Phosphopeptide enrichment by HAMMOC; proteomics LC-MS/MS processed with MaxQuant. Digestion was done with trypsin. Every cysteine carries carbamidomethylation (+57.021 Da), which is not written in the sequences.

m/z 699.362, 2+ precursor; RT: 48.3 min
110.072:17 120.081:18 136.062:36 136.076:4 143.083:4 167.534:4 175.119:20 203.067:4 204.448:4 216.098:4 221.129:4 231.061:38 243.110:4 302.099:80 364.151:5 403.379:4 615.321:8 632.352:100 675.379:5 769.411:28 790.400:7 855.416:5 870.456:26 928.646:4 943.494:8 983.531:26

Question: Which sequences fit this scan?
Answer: DDAILTHPVFNR
Match confidence: confident, 99%

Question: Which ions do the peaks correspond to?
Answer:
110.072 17 imm H
120.081 18 imm F
136.062 36 n/a
136.076 4 n/a
143.083 4 n/a
167.534 4 n/a
175.119 20 y(1)
203.067 4 a(2)
204.448 4 n/a
216.098 4 n/a
221.129 4 n/a
231.061 38 b(2)
243.110 4 n/a
302.099 80 b(3)
364.151 5 n/a
403.379 4 n/a
615.321 8 y(5)-NH3
632.352 100 y(5)
675.379 5 n/a
769.411 28 y(6)
790.400 7 n/a
855.416 5 n/a
870.456 26 y(7)
928.646 4 n/a
943.494 8 n/a
983.531 26 n/a